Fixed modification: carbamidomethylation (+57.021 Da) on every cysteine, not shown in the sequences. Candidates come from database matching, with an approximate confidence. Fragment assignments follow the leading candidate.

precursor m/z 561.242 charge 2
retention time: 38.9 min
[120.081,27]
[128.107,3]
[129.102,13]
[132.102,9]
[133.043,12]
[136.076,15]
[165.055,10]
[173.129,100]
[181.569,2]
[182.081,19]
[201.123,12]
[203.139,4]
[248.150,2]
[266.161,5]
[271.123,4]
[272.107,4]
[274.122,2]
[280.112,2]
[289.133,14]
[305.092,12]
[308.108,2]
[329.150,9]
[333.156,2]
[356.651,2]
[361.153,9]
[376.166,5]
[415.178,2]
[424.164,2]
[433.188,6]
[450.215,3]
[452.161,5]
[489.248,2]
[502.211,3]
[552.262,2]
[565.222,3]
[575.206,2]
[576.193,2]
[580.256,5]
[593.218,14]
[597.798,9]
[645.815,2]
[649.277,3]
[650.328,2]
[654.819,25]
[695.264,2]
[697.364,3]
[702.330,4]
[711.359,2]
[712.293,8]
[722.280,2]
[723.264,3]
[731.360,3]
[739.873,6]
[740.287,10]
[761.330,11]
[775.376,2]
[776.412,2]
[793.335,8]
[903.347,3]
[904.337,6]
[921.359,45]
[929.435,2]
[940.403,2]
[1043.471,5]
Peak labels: [(182.081, "y1 +Y"), (329.150, "y2 +F"), (761.330, "y6"), (921.359, "y7 +C"), (201.123, "b2 +SI"), (361.153, "b3 +C"), (489.248, "b4 +K"), (793.335, "b7 +SGC"), (940.403, "b8 +F"), (903.347, "y7-H2O"), (904.337, "y7-NH3"), (173.129, "a2"), (333.156, "a3"), (274.122, "int. IC"), (280.112, "int. CF-CO"), (289.133, "int. CK"), (305.092, "int. SGC"), (308.108, "int. CF"), (376.166, "int. CKS"), (433.188, "int. CKSG"), (452.161, "int. SGCF"), (120.081, "imm(F)"), (133.043, "imm(C(cam))"), (136.076, "imm(Y)")]
Best match: SICKSGCFY
Match confidence: 0.98
Chemical formula: C48H72N12O15S2 | Calculated mass: 1120.4682 Da | Matched intensity: 64% | Bonds covered: 5 of 8 | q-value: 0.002 | Protein: Myelin-associated oligodendrocyte basic protein (MOBP, Q13875) | Protein positions: 45-53 | Organism: Homo sapiens

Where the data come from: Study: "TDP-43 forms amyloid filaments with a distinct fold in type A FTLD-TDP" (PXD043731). Organism(s): Homo sapiens. Digestion protease: chymotrypsin. Setup: Orbitrap Eclipse, HCD.